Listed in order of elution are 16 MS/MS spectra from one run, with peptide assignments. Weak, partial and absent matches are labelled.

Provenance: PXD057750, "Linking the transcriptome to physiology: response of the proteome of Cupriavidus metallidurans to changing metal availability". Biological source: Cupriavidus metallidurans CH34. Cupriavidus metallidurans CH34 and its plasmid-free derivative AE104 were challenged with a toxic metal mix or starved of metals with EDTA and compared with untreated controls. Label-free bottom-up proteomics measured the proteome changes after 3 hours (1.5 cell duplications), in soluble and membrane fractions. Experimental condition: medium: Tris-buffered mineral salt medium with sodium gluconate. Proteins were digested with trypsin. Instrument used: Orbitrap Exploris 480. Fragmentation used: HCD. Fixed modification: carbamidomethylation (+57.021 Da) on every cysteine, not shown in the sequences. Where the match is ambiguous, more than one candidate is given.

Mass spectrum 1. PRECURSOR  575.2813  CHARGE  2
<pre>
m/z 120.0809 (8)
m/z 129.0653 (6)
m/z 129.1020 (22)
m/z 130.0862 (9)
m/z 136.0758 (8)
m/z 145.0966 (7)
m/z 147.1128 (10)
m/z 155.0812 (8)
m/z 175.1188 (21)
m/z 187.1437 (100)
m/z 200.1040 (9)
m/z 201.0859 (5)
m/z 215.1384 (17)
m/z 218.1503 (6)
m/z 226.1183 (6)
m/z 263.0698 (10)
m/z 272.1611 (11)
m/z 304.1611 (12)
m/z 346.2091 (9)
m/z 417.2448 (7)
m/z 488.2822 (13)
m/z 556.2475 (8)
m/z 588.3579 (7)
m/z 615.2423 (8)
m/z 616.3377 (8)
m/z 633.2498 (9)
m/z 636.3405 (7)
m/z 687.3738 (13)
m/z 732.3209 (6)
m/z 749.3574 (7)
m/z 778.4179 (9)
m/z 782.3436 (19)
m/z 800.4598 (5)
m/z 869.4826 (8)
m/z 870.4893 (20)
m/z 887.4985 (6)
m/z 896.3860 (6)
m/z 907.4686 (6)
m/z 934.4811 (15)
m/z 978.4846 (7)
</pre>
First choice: M[Oxidation]DSLALEQAR, probability 90%
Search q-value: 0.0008
Protein: NAD-dependent protein deacylase (npdA, Q1LLK7)
Observed mass: 1148.548 Da
Stretches of unproven order: M1-D2, L6-A9
Fragment annotation:
175.1188 → y1
687.3738 → y6
263.0698 → b2
616.3377 → y5
869.4826 → y8-H2O
887.4985 → y8
800.4598 → y7
Probably co-isolated: TIGAAM[Oxidation]VAAGAAK [z=2] - y1 147.1128, b2 215.1384, y2 218.1503, b3 272.1611, y4 346.2091, y5 417.2448, y6 488.2822

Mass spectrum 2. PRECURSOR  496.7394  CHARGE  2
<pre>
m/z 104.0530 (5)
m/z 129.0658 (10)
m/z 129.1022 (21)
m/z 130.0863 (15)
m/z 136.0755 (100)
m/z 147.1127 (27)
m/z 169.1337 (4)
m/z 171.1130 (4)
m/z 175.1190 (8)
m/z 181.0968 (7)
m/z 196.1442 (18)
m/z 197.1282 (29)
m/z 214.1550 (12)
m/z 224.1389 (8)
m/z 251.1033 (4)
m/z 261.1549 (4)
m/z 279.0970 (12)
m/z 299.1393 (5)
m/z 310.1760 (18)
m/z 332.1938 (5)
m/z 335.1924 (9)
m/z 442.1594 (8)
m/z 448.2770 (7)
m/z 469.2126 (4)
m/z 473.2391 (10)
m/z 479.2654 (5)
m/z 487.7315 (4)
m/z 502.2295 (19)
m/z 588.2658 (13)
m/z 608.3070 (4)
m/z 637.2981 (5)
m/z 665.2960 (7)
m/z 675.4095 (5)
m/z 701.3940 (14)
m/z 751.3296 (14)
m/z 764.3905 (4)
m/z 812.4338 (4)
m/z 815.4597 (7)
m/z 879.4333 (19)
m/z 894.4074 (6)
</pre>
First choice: QIYDYYK, probability 99%
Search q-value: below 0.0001
Protein: Transaldolase (tal, Q1LLK8)
Observed mass: 991.464 Da
Stretches of unproven order: Q1-I2
Fragment annotation:
136.0755 → Y immonium
147.1127 → y1
129.1022 → y1-H2O
502.2295 → b4-H2O
310.1760 → y2
130.0863 → y1-NH3
751.3296 → y5
588.2658 → y4
214.1550 → a2
279.0970 → internal YD
473.2391 → y3
224.1389 → b2-H2O
442.1594 → internal YDY
665.2960 → b5-H2O
487.7315 → precursor-H2O^2
251.1033 → internal YD-CO
Probably co-isolated: IDGVEFAGGK [z=2] - y3 261.1549, y4 332.1938, y6 608.3070, y8 764.3905

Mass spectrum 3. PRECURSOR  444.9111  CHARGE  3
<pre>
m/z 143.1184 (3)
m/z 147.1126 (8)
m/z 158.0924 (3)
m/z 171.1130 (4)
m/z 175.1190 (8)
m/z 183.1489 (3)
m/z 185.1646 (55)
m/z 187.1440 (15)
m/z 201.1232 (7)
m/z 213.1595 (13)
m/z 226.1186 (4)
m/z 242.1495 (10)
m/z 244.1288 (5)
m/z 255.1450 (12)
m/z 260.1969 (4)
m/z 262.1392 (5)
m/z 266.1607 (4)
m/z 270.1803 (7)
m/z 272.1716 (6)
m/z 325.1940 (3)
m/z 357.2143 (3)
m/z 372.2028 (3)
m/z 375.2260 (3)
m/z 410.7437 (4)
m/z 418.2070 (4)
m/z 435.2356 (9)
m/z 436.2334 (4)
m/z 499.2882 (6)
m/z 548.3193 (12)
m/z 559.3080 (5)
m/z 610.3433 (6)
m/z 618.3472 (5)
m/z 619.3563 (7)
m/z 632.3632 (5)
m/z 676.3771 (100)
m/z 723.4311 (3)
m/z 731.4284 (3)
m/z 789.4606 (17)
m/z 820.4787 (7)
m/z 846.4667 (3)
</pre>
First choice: KALADMASGEVLK, probability 90%
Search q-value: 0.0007
Protein: Sulfurtransferase, predicted redox protein, regulator of disulfide-bond formation (sirA, Q1LQ79)
Observed mass: 1331.711 Da
Stretches of unproven order: K1-D5, M6-A7, S8-V11
Fragment annotation:
147.1126 → y1
499.2882 → b5
632.3632 → y6
260.1969 → y2
Probably co-isolated: VLGAIYPR [z=2] - y1 175.1190, b2 213.1595, b3 270.1803, y2 272.1716, y3 435.2356, y4 548.3193, y5 619.3563, y6 676.3771, y7 789.4606

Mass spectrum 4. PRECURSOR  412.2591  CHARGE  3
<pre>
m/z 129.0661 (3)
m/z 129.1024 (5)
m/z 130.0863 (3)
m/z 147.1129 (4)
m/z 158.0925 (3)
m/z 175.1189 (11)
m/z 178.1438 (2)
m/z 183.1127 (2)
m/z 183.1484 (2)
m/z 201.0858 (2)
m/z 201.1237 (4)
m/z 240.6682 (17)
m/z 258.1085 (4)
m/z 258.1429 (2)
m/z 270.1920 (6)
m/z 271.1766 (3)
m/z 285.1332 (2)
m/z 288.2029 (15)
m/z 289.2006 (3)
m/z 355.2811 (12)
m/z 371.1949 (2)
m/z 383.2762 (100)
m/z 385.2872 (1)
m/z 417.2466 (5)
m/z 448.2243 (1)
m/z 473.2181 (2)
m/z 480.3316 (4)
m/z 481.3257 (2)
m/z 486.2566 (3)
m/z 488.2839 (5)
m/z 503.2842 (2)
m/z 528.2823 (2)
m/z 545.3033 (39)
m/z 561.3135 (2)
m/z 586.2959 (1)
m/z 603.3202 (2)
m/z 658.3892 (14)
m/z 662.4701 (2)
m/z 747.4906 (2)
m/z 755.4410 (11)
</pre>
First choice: RLIPPLGAEIR, probability 99%
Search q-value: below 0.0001
Protein: DUF2950 domain-containing protein (Rmet_1696, Q1LMP9)
Observed mass: 1233.755 Da
Stretches of unproven order: R1-L2
Fragment annotation:
383.2762 → b3
545.3033 → y5
240.6682 → b4^2
288.2029 → y2
658.3892 → y6
355.2811 → a3
175.1189 → y1
755.4410 → y7
270.1920 → b2
488.2839 → y4
417.2466 → y3
258.1085 → internal GAE
480.3316 → b4
271.1766 → y2-NH3
129.0661 → internal GA
158.0925 → y1-NH3
371.1949 → internal LGAE
528.2823 → y5-NH3
747.4906 → b7
201.0858 → internal AE

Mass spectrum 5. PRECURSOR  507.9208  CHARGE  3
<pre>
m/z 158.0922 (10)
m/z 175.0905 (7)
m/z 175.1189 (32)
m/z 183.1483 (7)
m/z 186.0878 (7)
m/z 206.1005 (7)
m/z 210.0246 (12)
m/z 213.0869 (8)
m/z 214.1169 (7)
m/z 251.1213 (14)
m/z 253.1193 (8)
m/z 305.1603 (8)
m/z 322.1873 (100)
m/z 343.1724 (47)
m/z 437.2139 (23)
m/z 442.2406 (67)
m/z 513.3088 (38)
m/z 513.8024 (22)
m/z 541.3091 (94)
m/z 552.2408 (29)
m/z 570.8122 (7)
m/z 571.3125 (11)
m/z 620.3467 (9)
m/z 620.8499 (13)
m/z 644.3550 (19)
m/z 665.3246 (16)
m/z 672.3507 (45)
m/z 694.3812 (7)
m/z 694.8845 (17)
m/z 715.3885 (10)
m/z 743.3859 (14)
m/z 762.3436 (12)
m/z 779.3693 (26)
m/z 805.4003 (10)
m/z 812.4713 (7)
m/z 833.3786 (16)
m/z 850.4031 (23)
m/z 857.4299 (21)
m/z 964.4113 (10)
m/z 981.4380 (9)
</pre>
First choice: RADVVMANLDDFR, probability 99%
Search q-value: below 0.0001
Protein: Nucleoside 2-deoxyribosyltransferase (Rmet_0577, Q1LQW3)
Observed mass: 1520.741 Da
Stretches of unproven order: R1-D3
Fragment annotation:
322.1873 → y2
541.3091 → b5
442.2406 → b4
343.1724 → b3
672.3507 → b6
175.1189 → y1
552.2408 → y4
779.3693 → y6
850.4031 → y7
437.2139 → y3
857.4299 → b8
644.3550 → a6
833.3786 → y7-NH3
665.3246 → y5
743.3859 → b7
762.3436 → y6-NH3
715.3885 → a7
158.0922 → y1-NH3
964.4113 → y8-NH3
981.4380 → y8
305.1603 → y2-NH3
186.0878 → internal AN

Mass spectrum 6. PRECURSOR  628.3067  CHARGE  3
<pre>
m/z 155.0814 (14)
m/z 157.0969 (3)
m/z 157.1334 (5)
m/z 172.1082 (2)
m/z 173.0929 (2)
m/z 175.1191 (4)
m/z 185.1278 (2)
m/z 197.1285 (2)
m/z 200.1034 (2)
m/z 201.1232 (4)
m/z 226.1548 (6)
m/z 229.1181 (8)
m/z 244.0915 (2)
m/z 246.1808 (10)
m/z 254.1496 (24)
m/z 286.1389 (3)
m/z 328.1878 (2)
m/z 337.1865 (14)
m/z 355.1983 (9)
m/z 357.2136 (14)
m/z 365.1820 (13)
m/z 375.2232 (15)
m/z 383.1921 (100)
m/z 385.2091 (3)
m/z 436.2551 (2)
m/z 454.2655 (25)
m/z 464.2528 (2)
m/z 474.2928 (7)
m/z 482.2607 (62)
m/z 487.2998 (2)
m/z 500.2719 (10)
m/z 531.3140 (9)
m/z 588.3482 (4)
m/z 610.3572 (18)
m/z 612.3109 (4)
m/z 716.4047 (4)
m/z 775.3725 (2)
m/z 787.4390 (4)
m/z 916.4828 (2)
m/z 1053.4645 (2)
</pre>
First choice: TALGVVM[Oxidation]AAYDYPENPR, probability 90%
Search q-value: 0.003
Protein: Phosphoribosylamine--glycine ligase (purD, Q1LQA6)
Observed mass: 1881.898 Da
Stretches of unproven order: T1-A2, L3-A9, Y10-D11, P13-P16
Fragment annotation:
155.0814 → b2-H2O
612.3109 → y5
175.1191 → y1
775.3725 → y6
173.0929 → b2
1053.4645 → y8

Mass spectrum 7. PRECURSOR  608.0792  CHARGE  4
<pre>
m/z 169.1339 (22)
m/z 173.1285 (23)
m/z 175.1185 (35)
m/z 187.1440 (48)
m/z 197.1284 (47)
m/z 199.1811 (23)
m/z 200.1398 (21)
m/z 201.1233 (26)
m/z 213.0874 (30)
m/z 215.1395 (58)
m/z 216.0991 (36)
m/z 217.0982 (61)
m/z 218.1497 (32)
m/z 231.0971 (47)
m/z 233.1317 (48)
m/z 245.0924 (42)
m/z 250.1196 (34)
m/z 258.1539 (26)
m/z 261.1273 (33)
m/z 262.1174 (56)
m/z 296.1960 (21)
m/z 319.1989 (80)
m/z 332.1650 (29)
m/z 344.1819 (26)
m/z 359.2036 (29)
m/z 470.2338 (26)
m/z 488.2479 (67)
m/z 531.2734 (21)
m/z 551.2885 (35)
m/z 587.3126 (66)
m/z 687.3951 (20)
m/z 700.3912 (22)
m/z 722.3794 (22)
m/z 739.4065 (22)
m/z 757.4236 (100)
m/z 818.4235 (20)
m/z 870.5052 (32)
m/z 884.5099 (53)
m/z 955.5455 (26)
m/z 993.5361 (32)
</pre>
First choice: HKLEVDPAQPAHLLTEVGVGYR, probability 60%
Observed mass: 2428.288 Da
Fragment annotation:
175.1185 → y1
551.2885 → y5
993.5361 → y9
722.3794 → b6

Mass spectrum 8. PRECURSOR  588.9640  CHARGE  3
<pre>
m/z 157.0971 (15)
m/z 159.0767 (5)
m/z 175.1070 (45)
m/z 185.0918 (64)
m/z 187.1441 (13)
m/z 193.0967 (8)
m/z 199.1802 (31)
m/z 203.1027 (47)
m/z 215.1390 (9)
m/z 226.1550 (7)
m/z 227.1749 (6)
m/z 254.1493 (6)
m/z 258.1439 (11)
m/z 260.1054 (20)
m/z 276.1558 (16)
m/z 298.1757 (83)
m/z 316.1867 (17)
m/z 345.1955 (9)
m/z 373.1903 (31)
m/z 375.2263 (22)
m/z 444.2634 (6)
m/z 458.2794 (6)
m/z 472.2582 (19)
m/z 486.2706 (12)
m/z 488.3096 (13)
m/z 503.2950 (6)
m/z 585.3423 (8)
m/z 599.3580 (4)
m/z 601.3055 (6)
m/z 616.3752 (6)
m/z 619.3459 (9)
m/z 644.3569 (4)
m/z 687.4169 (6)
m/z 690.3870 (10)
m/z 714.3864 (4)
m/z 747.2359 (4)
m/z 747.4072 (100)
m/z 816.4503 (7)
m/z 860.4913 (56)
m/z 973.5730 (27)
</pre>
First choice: GYLTDAQEAEALTNLR, probability 90%
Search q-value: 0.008
Protein: Glutamine--fructose-6-phosphate aminotransferase [isomerizing] (glmS, Q1LS03)
Observed mass: 1763.870 Da
Stretches of unproven order: G1-A9, T13-R16
Fragment annotation:
486.2706 → y4-NH3
193.0967 → a2
816.4503 → y7
503.2950 → y4
687.4169 → y6
616.3752 → y5
599.3580 → y5-NH3
Probably co-isolated: TTLIGAMLVEK [z=2] - b2 203.1027, y2 276.1558, b3 316.1867, y3 375.2263, y4 488.3096, y5 619.3459, y6 690.3870, y7 747.4072, y8 860.4913, y9 973.5730

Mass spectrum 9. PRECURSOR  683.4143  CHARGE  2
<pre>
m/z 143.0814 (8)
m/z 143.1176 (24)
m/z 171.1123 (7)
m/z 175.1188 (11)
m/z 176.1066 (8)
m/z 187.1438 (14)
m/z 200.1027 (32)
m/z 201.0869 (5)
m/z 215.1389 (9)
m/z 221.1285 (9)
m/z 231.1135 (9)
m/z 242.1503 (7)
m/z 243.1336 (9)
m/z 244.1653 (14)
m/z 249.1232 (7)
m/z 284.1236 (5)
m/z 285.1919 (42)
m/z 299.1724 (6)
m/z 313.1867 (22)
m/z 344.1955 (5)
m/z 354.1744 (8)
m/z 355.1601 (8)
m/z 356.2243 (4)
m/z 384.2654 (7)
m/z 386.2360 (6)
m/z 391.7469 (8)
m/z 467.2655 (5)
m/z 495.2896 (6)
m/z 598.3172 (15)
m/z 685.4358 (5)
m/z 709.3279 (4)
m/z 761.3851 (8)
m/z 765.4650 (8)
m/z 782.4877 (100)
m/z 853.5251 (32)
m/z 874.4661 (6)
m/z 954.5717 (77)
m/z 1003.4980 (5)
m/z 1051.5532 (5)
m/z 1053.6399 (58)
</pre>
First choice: AAGIVTAPGGLGLIR, probability 99%
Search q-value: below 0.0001
Protein: Glycine cleavage T protein (Aminomethyl transferase) (gcvT, Q1LMB7)
Observed mass: 1364.814 Da
Stretches of unproven order: G9-I14
Fragment annotation:
782.4877 → y8
954.5717 → y10
1053.6399 → y11
285.1919 → a4
200.1027 → b3
853.5251 → y9
143.1176 → internal GI-CO
313.1867 → b4
175.1188 → y1
391.7469 → y8^2
765.4650 → y8-NH3
143.0814 → b2
171.1123 → internal GI
242.1503 → internal AGI
495.2896 → b6-H2O
685.4358 → y7

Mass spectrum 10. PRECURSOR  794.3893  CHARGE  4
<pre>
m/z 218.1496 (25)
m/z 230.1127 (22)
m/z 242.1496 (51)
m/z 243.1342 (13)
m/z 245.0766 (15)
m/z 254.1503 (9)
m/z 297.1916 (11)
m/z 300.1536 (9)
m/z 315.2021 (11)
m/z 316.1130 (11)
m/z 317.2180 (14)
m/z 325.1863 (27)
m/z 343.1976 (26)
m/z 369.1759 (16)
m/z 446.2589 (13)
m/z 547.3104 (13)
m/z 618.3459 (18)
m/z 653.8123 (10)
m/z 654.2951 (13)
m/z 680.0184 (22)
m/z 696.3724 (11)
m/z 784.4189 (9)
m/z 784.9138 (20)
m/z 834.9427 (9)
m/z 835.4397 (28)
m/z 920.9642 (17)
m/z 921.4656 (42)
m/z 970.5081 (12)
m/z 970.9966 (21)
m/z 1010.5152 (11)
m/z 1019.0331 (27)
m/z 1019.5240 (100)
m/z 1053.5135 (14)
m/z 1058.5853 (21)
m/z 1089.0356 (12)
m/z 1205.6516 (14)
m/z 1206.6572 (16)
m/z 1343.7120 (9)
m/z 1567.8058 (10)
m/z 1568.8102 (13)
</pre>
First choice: ELVDEALDLAVQERPELADQEDAGQHGVK, probability 60%
Observed mass: 3173.528 Da
Fragment annotation:
1053.5135 → y19^2
243.1342 → b2
1089.0356 → y20^2
696.3724 → y7
Probably co-isolated: LGATPVGDTPQHFAQQIATEVAK [z=3] - y2 218.1496, b3 242.1496, y3 317.2180, b4 343.1976, y4 446.2589, y5 547.3104, y6 618.3459, y10 1058.5853, y11 1205.6516

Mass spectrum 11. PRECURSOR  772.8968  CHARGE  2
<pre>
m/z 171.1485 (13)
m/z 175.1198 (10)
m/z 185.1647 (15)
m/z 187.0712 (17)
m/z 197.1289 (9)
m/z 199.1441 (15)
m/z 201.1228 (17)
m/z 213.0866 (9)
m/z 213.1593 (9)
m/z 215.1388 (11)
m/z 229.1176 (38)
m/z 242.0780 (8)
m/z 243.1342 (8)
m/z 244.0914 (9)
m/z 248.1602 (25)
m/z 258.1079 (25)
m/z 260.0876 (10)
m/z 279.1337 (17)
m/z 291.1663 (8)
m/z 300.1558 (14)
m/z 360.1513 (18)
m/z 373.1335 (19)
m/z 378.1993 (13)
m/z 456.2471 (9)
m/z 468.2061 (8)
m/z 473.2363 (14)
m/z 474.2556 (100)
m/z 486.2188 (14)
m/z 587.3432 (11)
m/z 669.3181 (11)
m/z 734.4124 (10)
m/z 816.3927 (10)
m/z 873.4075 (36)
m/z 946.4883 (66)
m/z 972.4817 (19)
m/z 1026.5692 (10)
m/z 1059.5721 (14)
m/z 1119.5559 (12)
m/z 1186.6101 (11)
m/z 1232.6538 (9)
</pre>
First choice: LDAGELPDFLPETK, probability 99%
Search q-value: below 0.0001
Protein: Malate synthase (aceB, Q1LNK3)
Observed mass: 1543.779 Da
Stretches of unproven order: L1-D2, G4-E5, P7-D8, P11-E12, T13-K14
Fragment annotation:
474.2556 → y4
946.4883 → y8
229.1176 → b2
258.1079 → internal AGE
248.1602 → y2
373.1335 → internal DAGE
201.1228 → a2
187.0712 → internal DA
300.1558 → b3
486.2188 → b5
1059.5721 → y9
473.2363 → internal LPDF
587.3432 → y5
215.1388 → internal EL-CO
734.4124 → y6
456.2471 → y4-H2O
244.0914 → internal DAG
213.0866 → internal PD
243.1342 → internal EL
468.2061 → b5-H2O
Probably co-isolated: GDSVTLVGFGSFSSGK [z=2] - b3 260.0876, y3 291.1663, y4 378.1993, y7 669.3181, y8 816.3927, y9 873.4075, y10 972.4817, y12 1186.6101

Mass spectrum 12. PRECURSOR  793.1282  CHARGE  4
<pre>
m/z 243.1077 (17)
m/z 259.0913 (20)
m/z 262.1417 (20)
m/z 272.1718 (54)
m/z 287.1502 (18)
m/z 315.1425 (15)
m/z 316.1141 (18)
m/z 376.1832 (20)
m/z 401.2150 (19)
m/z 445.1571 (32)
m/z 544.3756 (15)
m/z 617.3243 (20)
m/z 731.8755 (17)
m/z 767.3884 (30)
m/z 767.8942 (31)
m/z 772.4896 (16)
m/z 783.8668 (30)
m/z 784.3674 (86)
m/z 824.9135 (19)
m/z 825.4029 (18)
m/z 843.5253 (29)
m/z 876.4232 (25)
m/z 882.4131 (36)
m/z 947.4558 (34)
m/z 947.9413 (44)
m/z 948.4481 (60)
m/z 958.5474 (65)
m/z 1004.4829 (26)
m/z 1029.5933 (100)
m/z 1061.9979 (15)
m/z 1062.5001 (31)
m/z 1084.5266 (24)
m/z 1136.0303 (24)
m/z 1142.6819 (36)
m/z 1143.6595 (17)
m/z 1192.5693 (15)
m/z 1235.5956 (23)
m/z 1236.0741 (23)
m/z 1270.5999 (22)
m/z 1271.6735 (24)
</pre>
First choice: AESANQVSLFDLMDDAGASHRPELVDEPR, probability 90%
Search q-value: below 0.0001
Protein: DNA polymerase III subunit alpha (dnaE, Q1LQD6)
Observed mass: 3168.484 Da
Stretches of unproven order: A1-V7, S8-F10, G17-D26, P28-R29
Fragment annotation:
948.4481 → y17^2 iso1
272.1718 → y2
947.9413 → y17^2
882.4131 → y16^2
767.8942 → y14^2 iso1
1062.5001 → y19^2 iso1
767.3884 → y14^2
1004.4829 → y18^2
1235.5956 → y22^2
401.2150 → y3
824.9135 → y15^2
731.8755 → y13^2
1061.9979 → y19^2

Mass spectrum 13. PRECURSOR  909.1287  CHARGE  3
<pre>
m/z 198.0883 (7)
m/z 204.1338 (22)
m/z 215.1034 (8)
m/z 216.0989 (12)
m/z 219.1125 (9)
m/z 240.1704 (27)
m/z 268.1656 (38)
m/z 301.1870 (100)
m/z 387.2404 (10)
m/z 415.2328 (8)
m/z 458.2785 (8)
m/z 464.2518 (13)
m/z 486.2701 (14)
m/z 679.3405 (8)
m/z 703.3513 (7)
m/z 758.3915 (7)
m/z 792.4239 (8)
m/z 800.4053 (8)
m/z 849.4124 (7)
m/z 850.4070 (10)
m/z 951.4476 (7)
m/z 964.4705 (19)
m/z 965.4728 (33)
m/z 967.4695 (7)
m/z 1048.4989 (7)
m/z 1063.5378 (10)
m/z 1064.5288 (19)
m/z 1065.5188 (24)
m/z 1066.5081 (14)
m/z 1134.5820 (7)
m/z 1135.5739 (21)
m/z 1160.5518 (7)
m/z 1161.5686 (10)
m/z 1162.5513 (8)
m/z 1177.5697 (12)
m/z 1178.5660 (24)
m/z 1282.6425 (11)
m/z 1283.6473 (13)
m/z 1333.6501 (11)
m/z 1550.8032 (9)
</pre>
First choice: VDTEKFETNIPGIFAVGDINTYPGK, probability 90%
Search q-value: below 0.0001
Protein: Ferredoxin--NADP reductase 2 (Rmet_2452, Q1LKJ7)
Observed mass: 2724.364 Da
Stretches of unproven order: V1-D2, T3-I10, P11-F14, G17-D18, N20-T21, G24-K25
Fragment annotation:
301.1870 → y3
268.1656 → internal IPG
204.1338 → y2
964.4705 → y9
486.2701 → internal PGIFA
464.2518 → y4
1177.5697 → b10
1063.5378 → y10
679.3405 → y6
215.1034 → b2
792.4239 → y7
415.2328 → internal PGIF
1160.5518 → b10-NH3
1134.5820 → y11
967.4695 → b18^2

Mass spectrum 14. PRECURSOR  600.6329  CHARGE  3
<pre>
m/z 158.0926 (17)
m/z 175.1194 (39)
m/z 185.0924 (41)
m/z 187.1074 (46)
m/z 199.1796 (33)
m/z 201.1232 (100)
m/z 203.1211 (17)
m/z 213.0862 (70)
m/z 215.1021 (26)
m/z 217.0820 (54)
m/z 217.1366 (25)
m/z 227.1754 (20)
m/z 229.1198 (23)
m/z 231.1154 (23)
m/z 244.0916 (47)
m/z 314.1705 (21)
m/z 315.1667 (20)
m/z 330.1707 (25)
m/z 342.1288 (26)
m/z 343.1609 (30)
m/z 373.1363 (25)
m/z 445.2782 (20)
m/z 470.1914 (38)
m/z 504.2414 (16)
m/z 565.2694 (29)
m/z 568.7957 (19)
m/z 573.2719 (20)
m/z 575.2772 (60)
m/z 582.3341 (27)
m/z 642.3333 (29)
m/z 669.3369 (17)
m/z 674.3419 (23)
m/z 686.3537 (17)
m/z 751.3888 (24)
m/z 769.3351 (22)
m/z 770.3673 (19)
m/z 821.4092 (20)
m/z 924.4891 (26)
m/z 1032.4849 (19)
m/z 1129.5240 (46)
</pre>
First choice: DLSELLPDFTDELHR, probability 90%
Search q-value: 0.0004
Protein: Glycolate oxidase iron-sulfur subunit (glcF, Q1LJ74)
Observed mass: 1798.877 Da
Stretches of unproven order: D1-L2, S3-L6, D8-F9, D11-H14
Fragment annotation:
201.1232 → a2
1129.5240 → y9
175.1194 → y1
565.2694 → y9^2
229.1198 → b2
1032.4849 → y8
770.3673 → y6
158.0926 → y1-NH3
669.3369 → y5

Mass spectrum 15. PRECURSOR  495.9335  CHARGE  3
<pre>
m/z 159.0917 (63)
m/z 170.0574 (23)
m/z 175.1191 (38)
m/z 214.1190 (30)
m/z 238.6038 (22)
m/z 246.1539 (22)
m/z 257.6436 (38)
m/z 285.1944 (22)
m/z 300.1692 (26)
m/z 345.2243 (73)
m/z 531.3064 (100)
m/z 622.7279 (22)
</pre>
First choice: VNLWLDDVWVAR, probability 90%
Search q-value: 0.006
Protein: Arginine biosynthesis bifunctional protein ArgJ (argJ, Q1LIN7)
Observed mass: 1484.779 Da
Stretches of unproven order: V1-N2, L3-V8
Fragment annotation:
531.3064 → y4
345.2243 → y3
159.0917 → W immonium
257.6436 → y4-NH3^2
175.1191 → y1
214.1190 → b2
300.1692 → internal LW
246.1539 → y2

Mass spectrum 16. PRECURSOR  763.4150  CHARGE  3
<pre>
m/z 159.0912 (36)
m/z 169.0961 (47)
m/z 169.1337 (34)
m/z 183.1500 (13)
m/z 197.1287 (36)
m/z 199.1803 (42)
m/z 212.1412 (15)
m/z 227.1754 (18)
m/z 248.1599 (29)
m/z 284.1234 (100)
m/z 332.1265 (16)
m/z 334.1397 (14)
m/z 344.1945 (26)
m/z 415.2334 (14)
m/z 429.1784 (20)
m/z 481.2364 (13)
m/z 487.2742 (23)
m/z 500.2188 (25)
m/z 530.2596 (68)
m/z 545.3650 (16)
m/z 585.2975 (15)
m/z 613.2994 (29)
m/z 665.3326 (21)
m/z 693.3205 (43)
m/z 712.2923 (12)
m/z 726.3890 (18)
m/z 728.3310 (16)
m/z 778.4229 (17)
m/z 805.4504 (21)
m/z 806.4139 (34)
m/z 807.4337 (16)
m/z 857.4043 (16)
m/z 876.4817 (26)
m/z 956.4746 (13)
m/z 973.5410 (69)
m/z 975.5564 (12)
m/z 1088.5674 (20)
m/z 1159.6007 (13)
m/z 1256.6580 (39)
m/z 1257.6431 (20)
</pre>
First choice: LLPVFADYLPADPAMEALITK, probability 90%
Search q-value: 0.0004
Protein: Sulfur/thiosulfate oxidation protein SoxB (soxB, Q1LHT7)
Observed mass: 2287.223 Da
Stretches of unproven order: P3-L9, M15-E16, A17-I19, T20-K21
Fragment annotation:
284.1234 → internal PAD
973.5410 → y9
530.2596 → internal PVFAD
693.3205 → internal PVFADY
199.1803 → a2
1256.6580 → y12
613.2994 → internal PAMEAL
248.1599 → y2
344.1945 → internal PVF
876.4817 → y8
500.2188 → internal PAMEA
487.2742 → y9^2
805.4504 → y7
1088.5674 → y10
429.1784 → internal PAME
227.1754 → b2
545.3650 → y5
332.1265 → internal AME
334.1397 → internal FAD
415.2334 → internal PVFA
1159.6007 → y11